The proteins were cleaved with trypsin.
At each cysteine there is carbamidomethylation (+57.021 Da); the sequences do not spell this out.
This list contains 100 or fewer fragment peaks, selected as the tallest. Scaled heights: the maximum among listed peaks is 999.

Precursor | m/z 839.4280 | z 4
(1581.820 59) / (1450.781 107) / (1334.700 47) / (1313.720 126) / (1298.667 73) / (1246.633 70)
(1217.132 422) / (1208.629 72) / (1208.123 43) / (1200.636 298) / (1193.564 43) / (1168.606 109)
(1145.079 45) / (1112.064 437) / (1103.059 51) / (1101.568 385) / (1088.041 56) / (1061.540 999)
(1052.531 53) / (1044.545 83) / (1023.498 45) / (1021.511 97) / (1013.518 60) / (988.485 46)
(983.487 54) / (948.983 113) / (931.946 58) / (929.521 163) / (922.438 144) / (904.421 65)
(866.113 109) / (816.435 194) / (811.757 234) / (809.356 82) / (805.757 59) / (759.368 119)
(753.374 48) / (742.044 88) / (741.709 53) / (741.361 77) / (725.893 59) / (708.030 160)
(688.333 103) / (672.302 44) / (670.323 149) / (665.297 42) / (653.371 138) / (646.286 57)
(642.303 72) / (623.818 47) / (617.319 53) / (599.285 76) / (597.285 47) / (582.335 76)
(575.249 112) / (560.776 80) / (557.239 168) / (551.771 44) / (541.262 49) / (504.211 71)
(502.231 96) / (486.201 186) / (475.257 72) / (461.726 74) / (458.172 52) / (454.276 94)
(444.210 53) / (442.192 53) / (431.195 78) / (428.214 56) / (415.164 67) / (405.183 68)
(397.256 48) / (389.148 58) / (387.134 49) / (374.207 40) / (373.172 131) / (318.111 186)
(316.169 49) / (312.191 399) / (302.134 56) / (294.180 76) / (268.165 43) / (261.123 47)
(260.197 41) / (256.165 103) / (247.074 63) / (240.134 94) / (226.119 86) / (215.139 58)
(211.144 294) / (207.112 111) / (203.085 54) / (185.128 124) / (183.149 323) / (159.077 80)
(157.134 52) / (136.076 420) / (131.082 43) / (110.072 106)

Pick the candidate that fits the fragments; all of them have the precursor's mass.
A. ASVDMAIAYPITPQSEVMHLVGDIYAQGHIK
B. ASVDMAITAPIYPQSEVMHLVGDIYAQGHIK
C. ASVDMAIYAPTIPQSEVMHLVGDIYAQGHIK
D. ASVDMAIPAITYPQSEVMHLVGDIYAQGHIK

The peptide is ASVDMAIAYPITPQSEVMHLVGDIYAQGHIK (A). b and y ions that find a matching peak: 31 for A, 22 for B, 26 for C and 22 for D.

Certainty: 99%
Explained peaks: 260.197 (y2), 397.256 (y3), 454.276 (y4), 582.335 (y5), 653.371 (y6), 816.435 (y7), 929.521 (y8), 1044.545 (y9), 1101.568 (y10), 1200.636 (y11), 1313.720 (y12), 1450.781 (y13), 725.893 (y13^2+), 1581.820 (y14), 948.983 (y17^2+), 1061.540 (y19^2+), 708.030 (y19^3+), 1112.064 (y20^2+), 741.709 (y20^3+), 1168.606 (y21^2+), 1217.132 (y22^2+), 811.757 (y22^3+), 1298.667 (y23^2+), 866.113 (y23^3+), 159.077 (b2), 373.172 (b4), 504.211 (b5), 575.249 (b6), 688.333 (b7), 759.368 (b8), 922.438 (b9), 1052.531 (y19-H2O^2+), 1103.059 (y20-H2O^2+), 1208.123 (y22-H2O^2+), 1208.629 (y22-NH3^2+), 240.134 (b3-H2O), 486.201 (b5-H2O), 557.239 (b6-H2O), 670.323 (b7-H2O), 741.361 (b8-H2O), 904.421 (b9-H2O), 131.082 (a2), 157.134 (internal AI-CO), 183.149 (internal PI-CO), 185.128 (internal AI), 203.085 (internal MA), 211.144 (internal PI), 215.139 (internal IT), 226.119 (internal PQ), 247.074 (internal DM), 256.165 (internal AIA), 261.123 (internal YP), 294.180 (internal PIT-H2O), 302.134 (internal SVD), 312.191 (internal PIT), 316.169 (internal MAI), 318.111 (internal DMA), 374.207 (internal YPI), 431.195 (internal DMAI), 442.192 (internal PQSE), 444.210 (internal QSEV), 475.257 (internal YPIT), 541.262 (internal PQSEV), 672.302 (internal PQSEVM), 110.072 (H immonium), 136.076 (Y immonium), 742.044 (y20^3+ M+1)